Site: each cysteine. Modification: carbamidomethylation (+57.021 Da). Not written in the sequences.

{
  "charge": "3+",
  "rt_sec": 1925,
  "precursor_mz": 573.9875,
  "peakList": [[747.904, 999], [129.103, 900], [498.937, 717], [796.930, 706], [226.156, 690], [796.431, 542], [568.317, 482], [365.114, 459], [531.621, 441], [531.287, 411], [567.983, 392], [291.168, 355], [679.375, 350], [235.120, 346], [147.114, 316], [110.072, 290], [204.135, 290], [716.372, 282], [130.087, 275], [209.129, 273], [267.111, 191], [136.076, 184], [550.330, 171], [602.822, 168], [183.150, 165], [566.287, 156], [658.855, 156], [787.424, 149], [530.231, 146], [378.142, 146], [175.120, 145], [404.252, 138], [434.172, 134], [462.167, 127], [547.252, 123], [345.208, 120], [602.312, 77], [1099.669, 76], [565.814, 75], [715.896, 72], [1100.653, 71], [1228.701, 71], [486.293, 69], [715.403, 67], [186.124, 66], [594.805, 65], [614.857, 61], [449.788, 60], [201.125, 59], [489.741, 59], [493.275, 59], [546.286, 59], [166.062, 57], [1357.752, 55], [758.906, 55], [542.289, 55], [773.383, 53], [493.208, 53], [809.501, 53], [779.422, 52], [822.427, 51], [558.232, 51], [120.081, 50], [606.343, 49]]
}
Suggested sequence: KPHEEPLRSEILSGK (99%)
Modified residues: none
Chemical formula: C75H126N22O24
Mass error: +5.3 ppm
Intensity explained: 75%
Backbone bonds with an ion: 10 of 14
From protein: Tyrosine-protein phosphatase non-receptor type 9 (PTPN9, P43378)
Location: 81-95
Taxon: Homo sapiens
Neutral mass: 1718.941 Da
Annotated peaks: 147.11 -> y1 +K, 204.14 -> y2 +G, 291.17 -> y3 +S, 404.25 -> y4 +L, 550.33 -> y10²⁺, 1228.70 -> y11 +E, 614.86 -> y11²⁺, 1357.75 -> y12 +E, 679.38 -> y12²⁺, 747.90 -> y13²⁺ +H, 498.94 -> y13³⁺, 796.43 -> y14²⁺ +P, 531.29 -> y14³⁺, 226.16 -> b2 +KP, 602.31 -> b10²⁺, 658.86 -> b11²⁺ +I, 715.40 -> b12²⁺ +L, 787.42 -> b14²⁺ +SG, 129.10 -> y1-H2O, 130.09 -> y1-NH3, 186.12 -> y2-H2O, 606.34 -> y11-NH3²⁺, 209.13 -> b2-NH3, 345.21 -> b3-H2O, 567.98 -> parent-H2O³⁺, 568.32 -> parent-NH3³⁺, 201.13 -> LS internal, 235.12 -> PH internal, 267.11 -> HE internal, 493.21 -> PHEE internal, 110.07 -> H immonium, 531.62 -> y14³⁺ isotope, 796.93 -> y14²⁺ isotope

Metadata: The sample was taken from Homo sapiens. Which fragmentation method? HCD.